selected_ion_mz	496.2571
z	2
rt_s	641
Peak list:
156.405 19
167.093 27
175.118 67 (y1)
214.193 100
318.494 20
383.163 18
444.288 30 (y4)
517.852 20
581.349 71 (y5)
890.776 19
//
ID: TDGHHAVVR
Confidence: 90%
Explained intensity: 43%
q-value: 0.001

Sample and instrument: The origin of the sample is Mycobacterium tuberculosis. Sample details: material: cells; medium: Middlebrook 7H9 with OADC; extract: whole-cell lysate, in-gel trypsin digest. The digesting enzyme was trypsin. MS/MS acquired on Q Exactive.